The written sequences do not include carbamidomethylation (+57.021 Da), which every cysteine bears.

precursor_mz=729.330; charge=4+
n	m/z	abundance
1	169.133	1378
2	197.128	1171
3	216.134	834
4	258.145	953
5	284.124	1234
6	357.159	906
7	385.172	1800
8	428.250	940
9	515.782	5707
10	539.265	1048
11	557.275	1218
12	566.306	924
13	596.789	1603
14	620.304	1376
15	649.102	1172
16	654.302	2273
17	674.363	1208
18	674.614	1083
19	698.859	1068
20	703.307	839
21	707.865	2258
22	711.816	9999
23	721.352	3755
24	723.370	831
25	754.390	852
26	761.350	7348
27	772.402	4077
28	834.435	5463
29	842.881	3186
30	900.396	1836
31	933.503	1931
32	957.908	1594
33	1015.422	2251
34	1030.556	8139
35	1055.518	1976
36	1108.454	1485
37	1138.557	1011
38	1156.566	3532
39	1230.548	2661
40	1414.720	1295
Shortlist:
- IGSLGLGTGEDDDYVDDFNSTSHRSEK [0.90]
PTMs: none
Calculated monoisotopic mass: 2913.2901 Da
Explained intensity: 39%
Backbone bonds with an ion: 11 of 26
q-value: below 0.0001
Protein: Centrosomal protein 43 (CEP43, O95684)
Protein positions: 324-350
Organism: Homo sapiens
Measured neutral mass: 2913.291 Da
Residues whose order the peaks leave open: I1-S3, L4-G5, L6-T8, G9-E10, F18-K27
Fragment ions: 258.145 = b3 | 428.250 = b5 | 596.789 = y10^2 | 654.302 = y11^2 | 703.307 = y12-NH3^2 | 711.816 = y12^2 | 761.350 = y13^2 | 842.881 = y14^2 | 900.396 = y15^2 | 957.908 = y16^2 | 1015.422 = y17^2 | 1108.454 = y19^2 | 1230.548 = b13
Probable co-eluting peptide: SKPMQTVPGETPVLTSAWEK [z=3] - 216.134 = b2 | 620.304 = y5 | 721.352 = y6 | 772.402 = b7 | 834.435 = y7 | 933.503 = y8 | 1030.556 = y9 | 1055.518 = b10 | 1156.566 = b11 | 1414.720 = y13

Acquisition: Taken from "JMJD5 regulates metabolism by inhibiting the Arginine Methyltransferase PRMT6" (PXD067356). Organisms in this study: Homo sapiens and Mus musculus. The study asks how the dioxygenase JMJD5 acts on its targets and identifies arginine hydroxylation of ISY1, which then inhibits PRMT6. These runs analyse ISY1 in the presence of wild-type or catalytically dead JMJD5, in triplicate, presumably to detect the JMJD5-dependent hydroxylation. Sample details: genotype: JMJD5 wild type. Proteins were proteolysed with trypsin. The mass spectrometer used was Orbitrap Fusion Lumos, with HCD as the fragmentation method.